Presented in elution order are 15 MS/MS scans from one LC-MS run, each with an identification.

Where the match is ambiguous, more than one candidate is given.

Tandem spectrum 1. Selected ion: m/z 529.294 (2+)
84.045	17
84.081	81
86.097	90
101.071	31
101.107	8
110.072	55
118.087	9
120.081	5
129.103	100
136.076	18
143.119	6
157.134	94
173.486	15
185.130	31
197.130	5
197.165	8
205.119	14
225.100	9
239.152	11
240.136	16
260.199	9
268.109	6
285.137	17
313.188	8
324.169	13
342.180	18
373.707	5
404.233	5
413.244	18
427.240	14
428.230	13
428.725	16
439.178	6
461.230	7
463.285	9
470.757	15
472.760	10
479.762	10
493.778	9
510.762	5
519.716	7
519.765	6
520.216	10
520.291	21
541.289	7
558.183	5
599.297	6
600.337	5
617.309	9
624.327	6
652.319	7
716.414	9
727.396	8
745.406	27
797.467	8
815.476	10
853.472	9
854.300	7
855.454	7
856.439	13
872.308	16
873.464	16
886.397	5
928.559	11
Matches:
  ALQKQFHSV (confidence 99%)
Calculated mass: 1056.5716 Da | Matched intensity: 66% | Bond coverage: 7 of 8 | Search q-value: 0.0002 | Protein match: Protein Aster-A (GRAMD1A, Q96CP6) | Protein positions: 668-676 | Taxon: Homo sapiens | Residues the ladder does not order: Q5-F6
Assigned peaks:
ion	m/z
Q-NH3 immonium	84.045
K-NH3 immonium	84.081
L/I immonium	86.097
Q immonium	101.071
K immonium	101.107
H immonium	110.072
y1	118.087
F immonium	120.081
a2	157.134
b2	185.130
y2	205.119
int(HS)	225.100
int(FH)	285.137
b3	313.188
y3-H2O	324.169
y3	342.180
int(KQF)	404.233
b7^2	427.240
y7-H2O^2	428.230
y7-NH3^2	428.725
b8^2	470.757
y8^2	493.778
parent-H2O^2	520.291
int(KQFH)	541.289
y5-H2O	599.297
y5	617.309
b6	716.414
y6-H2O	727.396
y6	745.406
b7	853.472
y7-H2O	855.454
y7-NH3	856.439
y7	873.464

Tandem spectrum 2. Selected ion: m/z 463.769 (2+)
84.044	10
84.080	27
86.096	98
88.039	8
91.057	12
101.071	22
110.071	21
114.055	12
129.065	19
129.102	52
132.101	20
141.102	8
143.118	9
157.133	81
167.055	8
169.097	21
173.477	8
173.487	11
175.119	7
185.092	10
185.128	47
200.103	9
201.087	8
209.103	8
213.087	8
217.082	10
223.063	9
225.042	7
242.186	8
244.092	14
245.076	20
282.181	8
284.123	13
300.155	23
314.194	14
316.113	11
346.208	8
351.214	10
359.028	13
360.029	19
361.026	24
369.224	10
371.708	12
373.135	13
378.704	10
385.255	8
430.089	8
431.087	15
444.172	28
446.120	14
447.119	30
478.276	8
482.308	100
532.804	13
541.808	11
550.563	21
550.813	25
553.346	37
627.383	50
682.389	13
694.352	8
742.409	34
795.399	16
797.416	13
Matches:
  ALDPALKQA (confidence 90%)
Calculated mass: 925.5233 Da | Matched intensity: 38% | Bond coverage: 3 of 8 | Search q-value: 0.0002 | Protein match: Homeobox protein cut-like 1 (CUX1, P39880) | Protein positions: 723-731 | Taxon: Homo sapiens | Residues the ladder does not order: A1-L2, P4-L6, K7-A9
Assigned peaks:
ion	m/z
Q-NH3 immonium	84.044
K-NH3 immonium	84.080
L/I immonium	86.096
D immonium	88.039
Q immonium	101.071
a2	157.133
b2	185.128
y2-H2O	200.103
y2-NH3	201.087
int(PAL)	282.181
int(DPA)	284.123
b3	300.155
y6^2	314.194
y3	346.208
y7^2	371.708
y6	627.383
y7	742.409

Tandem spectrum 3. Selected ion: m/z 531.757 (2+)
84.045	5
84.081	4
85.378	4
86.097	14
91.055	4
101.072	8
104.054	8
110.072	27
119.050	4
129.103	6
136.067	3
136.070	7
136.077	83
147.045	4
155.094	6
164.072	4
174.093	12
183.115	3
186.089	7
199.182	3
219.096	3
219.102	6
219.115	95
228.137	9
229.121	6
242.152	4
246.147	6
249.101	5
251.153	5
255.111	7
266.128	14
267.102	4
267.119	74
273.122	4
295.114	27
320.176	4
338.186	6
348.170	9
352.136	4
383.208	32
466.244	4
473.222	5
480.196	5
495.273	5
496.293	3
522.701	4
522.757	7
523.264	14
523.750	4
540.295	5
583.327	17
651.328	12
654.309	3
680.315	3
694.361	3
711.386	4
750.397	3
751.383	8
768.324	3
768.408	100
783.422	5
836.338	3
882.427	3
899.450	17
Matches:
  YMGQSIHQV (confidence 99%)
Calculated mass: 1061.4964 Da | Matched intensity: 68% | Bond coverage: 8 of 8 | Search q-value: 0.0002 | Protein match: Signal transducing adapter molecule 2 (STAM2, O75886) | Protein positions: 404-412 | Taxon: Homo sapiens | Residues the ladder does not order: none
Assigned peaks:
ion	m/z
Q-NH3 immonium	84.045
L/I immonium	86.097
Q immonium	101.072
M immonium	104.054
H immonium	110.072
Y immonium	136.077
int(GQ)	186.089
y2-H2O	228.137
y2-NH3	229.121
y2	246.147
int(IH)	251.153
int(GQS-H2O)	255.111
int(HQ)	266.128
a2	267.119
int(GQS)	273.122
b2	295.114
int(SIH-H2O)	320.176
int(SIH)	338.186
b3	352.136
y3	383.208
int(QSIH)	466.244
b8^2	473.222
b4	480.196
y4	496.293
parent-H2O^2	522.757
y5	583.327
b6	680.315
y6-NH3	694.361
y6	711.386
y7-H2O	750.397
y7-NH3	751.383
y7	768.408
y8-NH3	882.427
y8	899.450

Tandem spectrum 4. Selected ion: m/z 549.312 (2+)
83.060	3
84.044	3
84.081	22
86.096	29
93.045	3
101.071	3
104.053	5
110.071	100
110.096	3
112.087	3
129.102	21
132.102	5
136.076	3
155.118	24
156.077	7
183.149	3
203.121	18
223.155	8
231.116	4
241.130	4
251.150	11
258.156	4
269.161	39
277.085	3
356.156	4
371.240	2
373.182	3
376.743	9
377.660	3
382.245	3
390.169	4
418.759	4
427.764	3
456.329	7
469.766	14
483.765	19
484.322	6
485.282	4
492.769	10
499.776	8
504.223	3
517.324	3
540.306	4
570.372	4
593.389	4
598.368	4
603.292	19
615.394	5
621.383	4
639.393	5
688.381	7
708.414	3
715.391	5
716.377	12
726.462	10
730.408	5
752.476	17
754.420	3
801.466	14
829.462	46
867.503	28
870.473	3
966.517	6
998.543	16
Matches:
  VMDTRILHI (confidence 99%)
Calculated mass: 1096.6063 Da | Matched intensity: 66% | Bond coverage: 7 of 8 | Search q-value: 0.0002 | Protein match: Cyclic AMP-dependent transcription factor ATF-6 alpha (ATF6, P18850) | Protein positions: 620-628 | Taxon: Homo sapiens | Residues the ladder does not order: T4-R5
Assigned peaks:
ion	m/z
L/I immonium	86.096
M immonium	104.053
H immonium	110.071
R-NH3 immonium	112.087
y1	132.102
a2	203.121
b2	231.116
y2-H2O	251.150
int(TR)	258.156
y2	269.161
int(TRI)	371.240
int(DTR)	373.182
y6^2	376.743
y3	382.245
b8^2	483.765
int(TRIL)	484.322
y8^2	499.776
int(MDTR)	504.223
parent-H2O^2	540.306
b5	603.292
a6	688.381
b6	716.377
y6	752.476
a7	801.466
b7	829.462
y7	867.503
b8	966.517
y8	998.543

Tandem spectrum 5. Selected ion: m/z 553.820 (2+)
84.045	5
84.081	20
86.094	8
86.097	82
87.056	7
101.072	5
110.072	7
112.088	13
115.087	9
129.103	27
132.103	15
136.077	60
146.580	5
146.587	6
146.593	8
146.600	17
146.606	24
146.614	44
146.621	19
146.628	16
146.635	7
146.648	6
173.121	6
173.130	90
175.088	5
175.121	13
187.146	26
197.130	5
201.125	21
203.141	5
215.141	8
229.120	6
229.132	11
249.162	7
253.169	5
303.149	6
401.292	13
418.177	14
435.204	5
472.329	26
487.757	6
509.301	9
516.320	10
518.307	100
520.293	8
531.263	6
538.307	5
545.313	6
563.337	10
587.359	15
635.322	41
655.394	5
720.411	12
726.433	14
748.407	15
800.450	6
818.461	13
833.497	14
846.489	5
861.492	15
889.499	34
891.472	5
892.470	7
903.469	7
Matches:
  SLYRDLLRA (confidence 99%)
Calculated mass: 1105.6244 Da | Matched intensity: 47% | Bond coverage: 6 of 8 | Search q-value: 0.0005 | Protein match: Succinate dehydrogenase assembly factor 1, mitochondrial (SDHAF1, A6NFY7) | Protein positions: 13-21 | Taxon: Homo sapiens | Residues the ladder does not order: S1-L2, Y3-R4
Assigned peaks:
ion	m/z
L/I immonium	86.097
R-NH3 immonium	112.088
Y immonium	136.077
a2	173.130
b2	201.125
int(DL)	229.120
y2-NH3	229.132
int(YRD)	435.204
y4	472.329
b8^2	509.301
b4	520.293
parent-NH3^2	545.313
y5	587.359
b5	635.322
a6	720.411
y6-NH3	726.433
b6	748.407
a7	833.497
b7	861.492
y7-NH3	889.499

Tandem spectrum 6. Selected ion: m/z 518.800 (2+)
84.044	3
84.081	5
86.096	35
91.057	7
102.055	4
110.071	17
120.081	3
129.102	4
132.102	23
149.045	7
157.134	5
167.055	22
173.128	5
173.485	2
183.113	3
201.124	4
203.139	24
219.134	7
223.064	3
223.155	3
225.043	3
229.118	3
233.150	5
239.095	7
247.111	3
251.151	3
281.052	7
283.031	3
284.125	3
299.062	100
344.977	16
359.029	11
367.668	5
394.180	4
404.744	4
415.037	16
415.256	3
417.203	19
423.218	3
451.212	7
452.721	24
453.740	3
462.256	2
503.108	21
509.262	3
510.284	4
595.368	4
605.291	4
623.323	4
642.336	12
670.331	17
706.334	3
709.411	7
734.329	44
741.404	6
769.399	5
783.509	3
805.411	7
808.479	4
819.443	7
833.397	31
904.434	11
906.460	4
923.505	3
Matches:
  LDVNGHIRL (confidence 99%)
Calculated mass: 1035.5825 Da | Matched intensity: 18% | Bond coverage: 5 of 8 | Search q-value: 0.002 | Residues the ladder does not order: G5-R8
Assigned peaks:
ion	m/z
L/I immonium	86.096
H immonium	110.071
y1	132.102
a2	201.124
b2	229.118
y7^2	404.744
y8-NH3^2	453.740
y8^2	462.256
parent-NH3^2	510.284
y5	595.368
y6	709.411
y7	808.479
y8	923.505
Another precursor seems to contribute: RM[Oxidation]FPGEVAL [z=2] - y2 203.139, b3 451.212, b5 605.291, b6 734.329, b7 833.397, b8 904.434

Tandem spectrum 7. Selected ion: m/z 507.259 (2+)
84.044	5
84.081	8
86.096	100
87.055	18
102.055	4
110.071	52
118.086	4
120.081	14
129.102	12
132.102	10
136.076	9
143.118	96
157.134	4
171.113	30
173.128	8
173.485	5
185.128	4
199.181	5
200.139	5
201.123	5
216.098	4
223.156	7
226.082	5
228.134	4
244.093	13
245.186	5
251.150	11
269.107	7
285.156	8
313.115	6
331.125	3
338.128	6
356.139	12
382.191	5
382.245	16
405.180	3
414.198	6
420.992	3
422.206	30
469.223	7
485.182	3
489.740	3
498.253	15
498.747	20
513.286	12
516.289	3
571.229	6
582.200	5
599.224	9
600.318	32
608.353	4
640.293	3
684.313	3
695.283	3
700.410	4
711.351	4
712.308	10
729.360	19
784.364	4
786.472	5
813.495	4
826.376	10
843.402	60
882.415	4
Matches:
  GLNESMHLI (confidence 99%)
Calculated mass: 1012.5012 Da | Matched intensity: 81% | Bond coverage: 7 of 8 | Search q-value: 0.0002 | Protein match: Ubiquitin-protein ligase E3B (UBE3B, Q7Z3V4) | Protein positions: 373-381 | Taxon: Homo sapiens | Residues the ladder does not order: G1-L2
Assigned peaks:
ion	m/z
E-H2O immonium	84.044
L/I immonium	86.096
N immonium	87.055
E immonium	102.055
H immonium	110.071
y1	132.102
a2	143.118
b2	171.113
int(LN-CO)	200.139
int(NE-CO)	216.098
int(HL-CO)	223.156
int(NE-H2O)	226.082
int(LN)	228.134
int(NE)	244.093
y2	245.186
int(HL)	251.150
int(MH)	269.107
b3	285.156
int(NES-H2O)	313.115
int(NES)	331.125
int(SMH-H2O)	338.128
int(SMH)	356.139
int(MHL)	382.191
y3	382.245
b4	414.198
y7^2	422.206
int(SMHL)	469.223
int(ESMH)	485.182
parent-H2O^2	498.253
parent-NH3^2	498.747
y4	513.286
y5	600.318
y6-H2O	711.351
y6	729.360
y7-NH3	826.376
y7	843.402
b8	882.415

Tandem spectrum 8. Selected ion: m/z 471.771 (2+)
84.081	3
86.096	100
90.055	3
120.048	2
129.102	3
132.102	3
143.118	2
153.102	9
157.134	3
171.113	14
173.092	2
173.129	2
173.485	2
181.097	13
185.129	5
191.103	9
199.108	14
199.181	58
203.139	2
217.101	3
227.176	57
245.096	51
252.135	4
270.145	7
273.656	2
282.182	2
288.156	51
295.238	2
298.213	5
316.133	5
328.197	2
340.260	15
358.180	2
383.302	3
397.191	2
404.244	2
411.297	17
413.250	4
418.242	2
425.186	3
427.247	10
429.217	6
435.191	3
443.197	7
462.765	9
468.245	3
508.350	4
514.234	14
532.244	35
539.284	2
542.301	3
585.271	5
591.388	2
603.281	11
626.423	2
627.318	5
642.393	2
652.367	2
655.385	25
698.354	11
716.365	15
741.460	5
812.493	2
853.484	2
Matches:
  LLIAPM[Oxidation]PTA (confidence 99%)
Calculated mass: 941.5256 Da | Matched intensity: 88% | Bond coverage: 7 of 8 | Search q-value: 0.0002 | Protein match: Ribonucleoside-diphosphate reductase large subunit (RRM1, P23921) | Protein positions: 597-605 | Taxon: Homo sapiens | Residues the ladder does not order: none
Assigned peaks:
ion	m/z
L/I immonium	86.096
y1	90.055
int(IA-CO)	157.134
int(PT-CO)	171.113
y2-H2O	173.092
int(PT-H2O)	181.097
int(IA)	185.129
y2	191.103
int(PT)	199.108
a2	199.181
int(PM[Oxidation]-CO)	217.101
b2	227.176
int(PM[Oxidation])	245.096
y3-H2O	270.145
int(IAP)	282.182
y3	288.156
int(LIA)	298.213
int(APM[Oxidation])	316.133
b3	340.260
a4	383.302
b4	411.297
int(IAPM[Oxidation])	429.217
y4	435.191
int(PM[Oxidation]PT)	443.197
parent-H2O^2	462.765
y5-CH4SO	468.245
b5	508.350
y5-H2O	514.234
y5	532.244
y6-CH4SO	539.284
y6-H2O	585.271
b6-CH4SO	591.388
y6	603.281
y7-CH4SO	652.367
b6	655.385
y7-H2O	698.354
y7	716.365
b8	853.484

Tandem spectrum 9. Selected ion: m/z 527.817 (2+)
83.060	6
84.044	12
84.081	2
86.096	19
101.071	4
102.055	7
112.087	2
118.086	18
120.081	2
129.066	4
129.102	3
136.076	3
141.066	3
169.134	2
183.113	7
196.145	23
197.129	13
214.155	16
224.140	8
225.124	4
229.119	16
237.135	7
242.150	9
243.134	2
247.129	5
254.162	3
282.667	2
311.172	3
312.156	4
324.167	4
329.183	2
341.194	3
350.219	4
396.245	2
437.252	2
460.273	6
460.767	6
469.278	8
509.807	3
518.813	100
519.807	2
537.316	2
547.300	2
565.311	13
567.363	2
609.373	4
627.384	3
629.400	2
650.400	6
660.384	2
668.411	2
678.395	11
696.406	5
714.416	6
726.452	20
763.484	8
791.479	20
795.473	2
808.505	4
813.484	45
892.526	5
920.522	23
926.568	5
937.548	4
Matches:
  QLSPRLLEV (confidence 99%)
Calculated mass: 1053.6182 Da | Matched intensity: 76% | Bond coverage: 6 of 8 | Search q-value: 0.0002 | Protein match: Protein mono-ADP-ribosyltransferase PARP14 (PARP14, Q460N5) | Protein positions: 218-226 | Taxon: Homo sapiens | Residues the ladder does not order: R5-L7
Assigned peaks:
ion	m/z
E-H2O immonium	84.044
L/I immonium	86.096
a1	101.071
E immonium	102.055
R-NH3 immonium	112.087
y1	118.086
a2	214.155
b2-H2O	224.140
b2-NH3	225.124
y2-H2O	229.119
b2	242.150
int(LE)	243.134
y2	247.129
int(PR)	254.162
b5-H2O^2	282.667
b3-H2O	311.172
b3-NH3	312.156
b3	329.183
int(SPR)	341.194
b7-NH3^2	396.245
b8-H2O^2	460.273
b8-NH3^2	460.767
b8^2	469.278
parent-H2O^2	518.813
b5-NH3	565.311
int(PRLLE)	609.373
y5	629.400
b6-NH3	678.395
y6	726.452
b7-NH3	791.479
y7-H2O	795.473
b7	808.505
y7	813.484
b8-NH3	920.522
y8	926.568
b8	937.548

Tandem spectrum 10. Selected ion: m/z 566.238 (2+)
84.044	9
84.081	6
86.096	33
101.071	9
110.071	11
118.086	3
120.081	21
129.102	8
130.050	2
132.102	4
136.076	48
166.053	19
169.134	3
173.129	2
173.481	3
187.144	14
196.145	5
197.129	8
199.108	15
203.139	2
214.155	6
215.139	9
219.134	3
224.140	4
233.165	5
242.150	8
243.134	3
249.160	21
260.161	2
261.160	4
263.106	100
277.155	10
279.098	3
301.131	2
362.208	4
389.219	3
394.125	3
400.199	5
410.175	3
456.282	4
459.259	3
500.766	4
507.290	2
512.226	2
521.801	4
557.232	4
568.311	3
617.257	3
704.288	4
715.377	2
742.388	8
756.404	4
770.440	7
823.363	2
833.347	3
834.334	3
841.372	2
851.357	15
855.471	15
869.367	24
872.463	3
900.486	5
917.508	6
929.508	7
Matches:
  QLYDDSFPM[Oxidation] (confidence 99%)
Calculated mass: 1130.4590 Da | Matched intensity: 65% | Bond coverage: 4 of 8 | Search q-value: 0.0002 | Protein match: Signal transducer and activator of transcription 1-alpha/beta (STAT1, P42224) | Protein positions: 20-28 | Taxon: Homo sapiens | Residues the ladder does not order: Q1-L2, Y3-S6
Assigned peaks:
ion	m/z
Q-NH3 immonium	84.044
L/I immonium	86.096
a1	101.071
F immonium	120.081
Y immonium	136.076
y1	166.053
y2-CH4SO	199.108
a2	214.155
b2-H2O	224.140
b2	242.150
int(LY-CO)	249.160
y2	263.106
int(LY)	277.155
int(YD)	279.098
int(YDD)	394.125
y3	410.175
parent-H2O^2	557.232
b5-H2O	617.257
b6-H2O	704.288
a7	841.372
b7-H2O	851.357
b7	869.367

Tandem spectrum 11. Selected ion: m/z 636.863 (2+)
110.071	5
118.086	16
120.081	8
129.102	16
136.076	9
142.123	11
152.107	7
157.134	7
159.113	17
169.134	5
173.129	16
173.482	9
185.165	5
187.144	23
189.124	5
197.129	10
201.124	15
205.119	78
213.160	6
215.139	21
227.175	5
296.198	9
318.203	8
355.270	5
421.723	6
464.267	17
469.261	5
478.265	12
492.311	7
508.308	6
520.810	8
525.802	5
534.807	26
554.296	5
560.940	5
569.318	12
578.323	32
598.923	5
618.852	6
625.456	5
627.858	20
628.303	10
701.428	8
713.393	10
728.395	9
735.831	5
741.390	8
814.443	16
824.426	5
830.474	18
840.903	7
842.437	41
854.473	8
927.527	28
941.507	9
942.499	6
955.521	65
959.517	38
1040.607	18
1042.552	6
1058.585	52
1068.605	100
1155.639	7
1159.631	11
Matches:
  LTVEERNLLSV (confidence 99%)
Calculated mass: 1271.7085 Da | Matched intensity: 76% | Bond coverage: 10 of 10 | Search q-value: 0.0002 | Protein match: 14-3-3 protein epsilon (YWHAE, P62258) | Protein positions: 37-47 | Taxon: Homo sapiens | Residues the ladder does not order: none
Assigned peaks:
ion	m/z
y1	118.086
int(TV-CO)	173.129
a2	187.144
b2-H2O	197.129
int(TV)	201.124
y2	205.119
b2	215.139
int(LL)	227.175
b3-H2O	296.198
y3	318.203
b7^2	421.723
b8-H2O^2	469.261
b8^2	478.265
b9-H2O^2	525.802
b9^2	534.807
b10-H2O^2	569.318
b10^2	578.323
parent-H2O^2	627.858
y6	701.428
b6	728.395
a7	814.443
b7-H2O	824.426
y7	830.474
b7	842.437
a8	927.527
y8-H2O	941.507
y8-NH3	942.499
b8	955.521
y8	959.517
a9	1040.607
y9	1058.585
b9	1068.605
b10	1155.639
y10	1159.631

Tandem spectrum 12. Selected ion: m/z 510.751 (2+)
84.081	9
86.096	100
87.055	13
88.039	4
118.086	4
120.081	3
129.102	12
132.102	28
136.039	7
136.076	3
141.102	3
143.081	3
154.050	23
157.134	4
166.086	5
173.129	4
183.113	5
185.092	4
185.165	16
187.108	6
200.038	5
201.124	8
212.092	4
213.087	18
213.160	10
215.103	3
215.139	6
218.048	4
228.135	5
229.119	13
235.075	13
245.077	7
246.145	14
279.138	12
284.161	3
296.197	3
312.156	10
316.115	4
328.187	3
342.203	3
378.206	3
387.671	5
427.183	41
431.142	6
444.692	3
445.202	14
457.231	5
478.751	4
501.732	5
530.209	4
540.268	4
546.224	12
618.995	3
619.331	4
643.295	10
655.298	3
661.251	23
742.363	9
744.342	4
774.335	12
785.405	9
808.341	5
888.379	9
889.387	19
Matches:
  VLDEADVM[Oxidation]I (confidence 99%)
Calculated mass: 1019.4845 Da | Matched intensity: 37% | Bond coverage: 6 of 8 | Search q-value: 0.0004 | Residues the ladder does not order: V1-L2, A5-D6
Assigned peaks:
ion	m/z
L/I immonium	86.096
D immonium	88.039
y1	132.102
a2	185.165
b2	213.160
y2-CH4SO	215.139
y2	279.138
int(DEA)	316.115
b3	328.187
y3	378.206
int(DEAD)	431.142
b4	457.231
parent-CH4SO^2	478.751
b6	643.295
b7	742.363
y7-CH4SO	744.342
y7	808.341
Another precursor seems to contribute: SM[Oxidation]PDVDLNL [z=2] - b2 235.075, y2 246.145, b5 546.224, b6 661.251, b7 774.335, y7 785.405, b8 888.379

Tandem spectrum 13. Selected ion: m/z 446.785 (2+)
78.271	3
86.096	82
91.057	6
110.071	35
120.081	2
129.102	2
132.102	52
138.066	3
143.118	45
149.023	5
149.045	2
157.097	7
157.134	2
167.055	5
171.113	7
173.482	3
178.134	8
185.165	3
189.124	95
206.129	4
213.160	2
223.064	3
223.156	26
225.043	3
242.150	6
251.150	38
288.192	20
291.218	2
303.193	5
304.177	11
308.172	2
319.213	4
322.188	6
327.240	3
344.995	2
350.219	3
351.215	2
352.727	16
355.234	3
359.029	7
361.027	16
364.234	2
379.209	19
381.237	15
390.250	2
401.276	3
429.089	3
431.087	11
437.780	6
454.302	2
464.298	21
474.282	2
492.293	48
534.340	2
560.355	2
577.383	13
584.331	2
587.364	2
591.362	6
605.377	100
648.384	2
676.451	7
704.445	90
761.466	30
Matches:
  HLAGILVGL (confidence 99%)
Calculated mass: 891.5542 Da | Matched intensity: 82% | Bond coverage: 7 of 8 | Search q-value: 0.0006 | Protein match: Rhomboid-related protein 4 (RHBDD1, Q8TEB9) | Protein positions: 195-203 | Taxon: Homo sapiens | Residues the ladder does not order: H1-L2
Assigned peaks:
ion	m/z
L/I immonium	86.096
H immonium	110.071
int(VG-CO)	129.102
y1	132.102
int(VG)	157.097
y2-H2O	171.113
int(LV-CO)	185.165
y2	189.124
int(LV)	213.160
a2	223.156
int(LAG)	242.150
b2	251.150
y3	288.192
b6^2	303.193
b3-H2O	304.177
b3	322.188
a4	351.215
b7^2	352.727
int(LAGI)	355.234
b4	379.209
b8^2	381.237
y4	401.276
parent-H2O^2	437.780
a5	464.298
b5-H2O	474.282
b5	492.293
a6	577.383
b6-H2O	587.364
b6	605.377
a7	676.451
b7	704.445
b8	761.466

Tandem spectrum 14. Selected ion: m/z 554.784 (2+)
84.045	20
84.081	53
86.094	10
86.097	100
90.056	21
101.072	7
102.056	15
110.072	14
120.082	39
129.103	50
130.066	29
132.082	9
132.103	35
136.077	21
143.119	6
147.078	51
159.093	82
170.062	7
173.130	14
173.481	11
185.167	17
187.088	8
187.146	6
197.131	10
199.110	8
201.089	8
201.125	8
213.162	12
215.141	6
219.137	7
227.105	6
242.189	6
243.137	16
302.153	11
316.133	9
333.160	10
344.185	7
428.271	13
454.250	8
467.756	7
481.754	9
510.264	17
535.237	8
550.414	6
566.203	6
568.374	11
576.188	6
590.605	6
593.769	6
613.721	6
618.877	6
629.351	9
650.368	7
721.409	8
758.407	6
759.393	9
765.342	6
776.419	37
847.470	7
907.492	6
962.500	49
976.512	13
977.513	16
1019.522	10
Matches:
  KLWSNFWGA (confidence 99%)
Calculated mass: 1107.5502 Da | Matched intensity: 51% | Bond coverage: 6 of 8 | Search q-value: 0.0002 | Residues the ladder does not order: K1-L2, S4-N5
Assigned peaks:
ion	m/z
K-NH3 immonium	84.081
L/I immonium	86.097
y1	90.056
F immonium	120.082
y2	147.078
W immonium	159.093
b2	242.189
y3	333.160
b3	428.271
b7^2	481.754
b8^2	510.264
int(WSNF)	535.237
b5	629.351
b6-H2O	758.407
b6-NH3	759.393
b6	776.419
b7	962.500
b8	1019.522
Another precursor seems to contribute: SLWAGNPLHL [z=2] - y1 132.103, b2 201.125, y6 650.368, y7 721.409, y8 907.492, b9 976.512

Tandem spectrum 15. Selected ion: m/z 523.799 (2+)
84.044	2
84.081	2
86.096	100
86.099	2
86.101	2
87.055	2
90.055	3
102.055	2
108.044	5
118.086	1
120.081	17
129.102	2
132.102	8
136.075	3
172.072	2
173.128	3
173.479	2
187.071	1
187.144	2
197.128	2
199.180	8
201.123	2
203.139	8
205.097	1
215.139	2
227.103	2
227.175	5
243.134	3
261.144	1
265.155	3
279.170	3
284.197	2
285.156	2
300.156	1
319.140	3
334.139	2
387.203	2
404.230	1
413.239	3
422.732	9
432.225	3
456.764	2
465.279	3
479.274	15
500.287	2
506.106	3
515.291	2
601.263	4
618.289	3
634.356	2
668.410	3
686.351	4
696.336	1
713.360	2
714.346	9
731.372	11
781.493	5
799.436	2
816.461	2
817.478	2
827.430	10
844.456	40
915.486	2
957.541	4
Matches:
  ILGEFGNLIA (confidence 99%)
Calculated mass: 1045.5808 Da | Matched intensity: 70% | Bond coverage: 6 of 9 | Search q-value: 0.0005 | Residues the ladder does not order: F5-N7
Assigned peaks:
ion	m/z
E-H2O immonium	84.044
L/I immonium	86.096
N immonium	87.055
y1	90.055
E immonium	102.055
F immonium	120.081
int(GN)	172.072
int(GE)	187.071
a2	199.180
y2	203.139
int(FG)	205.097
b2	227.175
b3	284.197
int(GNL)	285.156
int(LGE)	300.156
int(FGN)	319.140
int(GEF)	334.139
b4	413.239
int(FGNL)	432.225
y6	634.356
b7-H2O	713.360
b7-NH3	714.346
b7	731.372
a8	816.461
b8-NH3	827.430
b8	844.456
y9-H2O	915.486
b9	957.541

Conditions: Source organism: Homo sapiens. Experimental condition: run type: fraction series; strain: SK-N-MC expressing HLA-A*02:01; material: cells; health: Ewing sarcoma; treatment: interferon gamma; dose: 100 IU/mL; time: 24 h; extract: HLA class I peptides (bb7.2 immunoprecipitation); fraction: 3. Enzyme: none (no digestion step). Which instrument and fragmentation? Orbitrap Fusion and HCD.